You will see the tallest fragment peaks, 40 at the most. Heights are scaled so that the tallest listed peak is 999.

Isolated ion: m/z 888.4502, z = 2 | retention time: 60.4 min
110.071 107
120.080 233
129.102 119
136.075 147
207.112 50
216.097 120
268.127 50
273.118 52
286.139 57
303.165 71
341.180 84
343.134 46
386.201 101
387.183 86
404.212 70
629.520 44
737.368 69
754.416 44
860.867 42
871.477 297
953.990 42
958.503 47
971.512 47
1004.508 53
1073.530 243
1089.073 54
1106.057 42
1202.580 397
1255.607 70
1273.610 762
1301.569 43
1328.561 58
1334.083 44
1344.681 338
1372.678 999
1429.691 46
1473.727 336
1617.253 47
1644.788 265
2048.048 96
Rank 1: STQWRLVSDEAVTNGL
Estimated probability: 99%
Modified residues: none
Formula: C76H122N22O27
Calculated mass: 1774.8850 Da
Explained intensity: 74%
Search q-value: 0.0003
Organism: Bos taurus
Precursor neutral mass: 1774.886 Da
Annotation: 1372.68: b(12), 1273.61: b(11), 1202.58: b(10), 1344.68: a(12), 1473.73: b(13), 871.48: b(7), 1644.79: b(15), 1073.53: b(9), 216.10: TN internal, 386.20: y(4)-H2O, 387.18: y(4)-NH3, 303.17: y(3), 404.21: y(4), 1255.61: b(11)-H2O, 737.37: b(13)++, 286.14: y(3)-NH3, 273.12: TNG internal, 958.50: b(8)

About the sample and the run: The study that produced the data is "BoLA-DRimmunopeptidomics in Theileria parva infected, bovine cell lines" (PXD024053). Sample origin: Bos taurus. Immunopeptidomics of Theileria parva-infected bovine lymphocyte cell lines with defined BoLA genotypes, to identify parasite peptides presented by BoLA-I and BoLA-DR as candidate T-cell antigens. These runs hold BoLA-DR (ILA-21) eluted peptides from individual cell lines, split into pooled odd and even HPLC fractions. The peptides were analyzed without enzymatic digestion.